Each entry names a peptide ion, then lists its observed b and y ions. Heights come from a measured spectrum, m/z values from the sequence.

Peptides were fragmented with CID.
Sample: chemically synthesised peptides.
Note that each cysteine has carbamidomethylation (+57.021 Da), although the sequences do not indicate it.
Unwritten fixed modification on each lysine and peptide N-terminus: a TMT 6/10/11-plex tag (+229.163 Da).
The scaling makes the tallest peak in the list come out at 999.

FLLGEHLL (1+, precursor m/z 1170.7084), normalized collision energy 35
377.239 [60] "b(1)"
382.245 [10] "y(3)"
490.323 [120] "b(2)"
568.309 [30] "y(5)"
603.407 [160] "b(3)"
660.428 [120] "b(4)"
681.393 [40] "y(6)"
789.471 [569] "b(5)"
794.477 [90] "y(7)"
926.530 [799] "b(6)"
1039.614 [999] "b(7)"

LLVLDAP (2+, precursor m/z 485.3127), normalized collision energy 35
187.108 [30] "y(2)"
302.135 [20] "y(3)"
415.219 [30] "y(4)"
456.338 [30] "b(2)"
555.407 [80] "b(3)"
668.491 [80] "b(4)"
783.518 [180] "b(5)"
854.555 [999] "b(6)"

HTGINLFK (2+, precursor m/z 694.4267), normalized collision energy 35
367.229 [490] "b(1)"
375.739 [30] "y(4)++"
376.276 [490] "y(1)"
433.258 [20] "b(6)++"
468.277 [180] "b(2)"
506.793 [30] "b(7)++"
523.344 [929] "y(2)"
525.298 [440] "b(3)"
636.428 [240] "y(3)"
638.382 [390] "b(4)"
750.471 [619] "y(4)"
752.425 [300] "b(5)"
863.555 [549] "y(5)"
865.509 [490] "b(6)"
920.577 [679] "y(6)"
1012.578 [280] "b(7)"
1021.624 [999] "y(7)"

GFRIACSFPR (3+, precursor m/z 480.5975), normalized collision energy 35
175.119 [140] "y(1)"
210.124 [20] "y(3)++"
272.172 [100] "y(2)"
287.192 [80] "b(1)"
295.684 [430] "b(3)++"
333.655 [60] "y(5)++"
352.226 [40] "b(4)++"
369.174 [20] "y(6)++"
387.745 [80] "b(5)++"
419.240 [170] "y(3)"
434.260 [150] "b(2)"
467.760 [140] "b(6)++"
503.766 [20] "y(8)++"
506.272 [450] "y(4)"
511.276 [519] "b(7)++"
577.300 [40] "y(9)++"
584.810 [999] "b(8)++"
590.361 [20] "b(3)"
633.337 [440] "b(9)++"
666.303 [480] "y(5)"
737.340 [310] "y(6)"
850.424 [140] "y(7)"
1021.545 [30] "b(7)"
1168.614 [20] "b(8)"

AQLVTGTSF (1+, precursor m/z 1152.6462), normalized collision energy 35
429.266 [410] "b(2)"
542.350 [609] "b(3)"
641.418 [999] "b(4)"
724.388 [60] "y(7)"
742.466 [549] "b(5)"
799.488 [360] "b(6)"
852.446 [20] "y(8)"
900.535 [829] "b(7)"
987.567 [480] "b(8)"

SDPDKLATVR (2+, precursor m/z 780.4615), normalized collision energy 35
317.202 [40] "b(1)"
375.235 [20] "y(3)"
432.229 [480] "b(2)"
446.272 [20] "y(4)"
458.811 [280] "y(6)++"
501.287 [10] "b(5)++"
557.829 [10] "b(6)++"
559.356 [20] "y(5)"
564.851 [999] "y(8)++"
593.348 [20] "b(7)++"
622.364 [50] "y(9)++"
643.871 [40] "b(8)++"
644.309 [350] "b(4)"
693.406 [50] "b(9)++"
916.614 [430] "y(6)"
1001.567 [20] "b(5)"
1114.651 [10] "b(6)"
1128.694 [679] "y(8)"
1185.688 [20] "b(7)"
1243.721 [20] "y(9)"
1286.736 [20] "b(8)"
1385.804 [40] "b(9)"

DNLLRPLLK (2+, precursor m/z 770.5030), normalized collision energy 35
376.276 [10] "y(1)"
469.785 [40] "b(6)++"
598.408 [50] "y(8)++"
685.408 [999] "b(4)"
699.497 [20] "y(4)"

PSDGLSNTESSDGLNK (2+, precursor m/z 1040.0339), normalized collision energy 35
376.276 [81] "y(1)"
414.255 [54] "b(2)"
490.319 [108] "y(2)"
529.282 [837] "b(3)"
586.303 [81] "b(4)"
603.403 [27] "y(3)"
660.424 [999] "y(4)"
699.387 [108] "b(5)"
775.451 [54] "y(5)"
786.419 [54] "b(6)"
862.483 [81] "y(6)"
900.462 [81] "b(7)"
949.515 [243] "y(7)"
1001.510 [54] "b(8)"
1078.558 [54] "y(8)"
1130.553 [189] "b(9)"
1179.605 [81] "y(9)"
1217.585 [54] "b(10)"
1293.648 [81] "y(10)"
1304.617 [27] "b(11)"
1380.680 [135] "y(11)"
1419.644 [783] "b(12)"
1476.665 [27] "b(13)"
1550.786 [648] "y(13)"
1589.749 [54] "b(14)"
1703.792 [54] "b(15)"

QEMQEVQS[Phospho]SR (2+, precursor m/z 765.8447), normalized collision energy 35
262.151 [679] "y(2)"
328.642 [20] "y(5)++"
358.229 [260] "b(1)"
393.163 [60] "y(6)++"
429.149 [170] "y(3)"
457.192 [50] "y(7)++"
487.271 [759] "b(2)"
522.713 [80] "y(8)++"
557.208 [80] "y(4)"
587.234 [80] "y(9)++"
618.312 [420] "b(3)"
656.276 [390] "y(5)"
746.370 [430] "b(4)"
785.319 [60] "y(6)"
875.413 [999] "b(5)"
913.378 [20] "y(7)"
974.481 [859] "b(6)"
1044.418 [310] "y(8)"
1102.540 [529] "b(7)"
1173.461 [90] "y(9)"
1269.538 [20] "b(8)"
1356.570 [110] "b(9)"

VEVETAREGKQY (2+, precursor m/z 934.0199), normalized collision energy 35
329.239 [140] "b(1)"
458.281 [330] "b(2)"
540.804 [20] "y(7)++"
557.350 [150] "b(3)"
591.327 [140] "y(8)++"
655.849 [20] "y(9)++"
667.398 [60] "y(3)"
686.392 [340] "b(4)"
705.383 [460] "y(10)++"
724.419 [400] "y(4)"
769.904 [80] "y(11)++"
779.454 [420] "b(10)++"
787.440 [160] "b(5)"
843.483 [999] "b(11)++"
853.462 [190] "y(5)"
858.477 [100] "b(6)"
1009.563 [110] "y(6)"
1014.578 [150] "b(7)"
1080.600 [120] "y(7)"
1143.621 [250] "b(8)"
1181.648 [390] "y(8)"
1200.642 [40] "b(9)"
1310.690 [200] "y(9)"
1409.759 [250] "y(10)"
1538.801 [250] "y(11)"
1557.900 [20] "b(10)"

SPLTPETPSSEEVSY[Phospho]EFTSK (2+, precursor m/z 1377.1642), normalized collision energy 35
414.255 [30] "b(2)"
463.308 [90] "y(2)"
527.339 [330] "b(3)"
564.355 [110] "y(3)"
628.387 [999] "b(4)"
711.424 [130] "y(4)"
764.344 [30] "y(10)++"
807.861 [30] "y(11)++"
840.466 [100] "y(5)"
851.377 [20] "y(12)++"
854.482 [380] "b(6)"
899.903 [70] "y(13)++"
950.427 [20] "y(14)++"
955.530 [539] "b(7)"
1014.948 [80] "y(15)++"
1052.583 [60] "b(8)"
1063.474 [310] "y(16)++"
1083.496 [180] "y(6)"
1113.998 [130] "y(17)++"
1139.615 [200] "b(9)"
1170.528 [500] "y(7)"
1219.067 [579] "y(19)++"
1226.647 [150] "b(10)"
1269.597 [470] "y(8)"
1355.689 [410] "b(11)"
1398.639 [110] "y(9)"
1484.732 [270] "b(12)"
1527.682 [120] "y(10)"
1583.800 [240] "b(13)"
1614.714 [140] "y(11)"
1670.832 [90] "b(14)"
1701.746 [280] "y(12)"
1798.799 [749] "y(13)"
1899.846 [220] "y(14)"
1913.862 [10] "b(15)"

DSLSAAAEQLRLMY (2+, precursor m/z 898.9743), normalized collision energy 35
345.197 [250] "b(1)"
432.229 [320] "b(2)"
545.313 [230] "b(3)"
582.307 [90] "y(4)"
583.305 [20] "y(10)++"
632.345 [250] "b(4)"
686.375 [699] "b(11)++"
695.391 [110] "y(5)"
703.382 [320] "b(5)"
742.917 [280] "b(12)++"
774.419 [440] "b(6)"
808.437 [999] "b(13)++"
823.449 [350] "y(6)"
845.457 [320] "b(7)"
952.492 [130] "y(7)"
974.499 [400] "b(8)"
1023.529 [250] "y(8)"
1094.566 [310] "y(9)"
1102.558 [190] "b(9)"
1165.603 [240] "y(10)"
1215.642 [100] "b(10)"
1252.635 [400] "y(11)"
1365.719 [120] "y(12)"
1371.743 [10] "b(11)"
1452.752 [410] "y(13)"

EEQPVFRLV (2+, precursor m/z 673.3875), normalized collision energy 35
231.170 [10] "y(2)"
359.213 [156] "b(1)"
387.271 [42] "y(3)"
488.255 [343] "b(2)"
534.340 [62] "y(4)"
558.306 [999] "b(7)++"
614.848 [198] "b(8)++"
616.314 [489] "b(3)"
633.408 [21] "y(5)"
713.367 [31] "b(4)"
730.461 [291] "y(6)"
812.435 [323] "b(5)"
858.520 [270] "y(7)"
959.504 [114] "b(6)"
987.562 [177] "y(8)"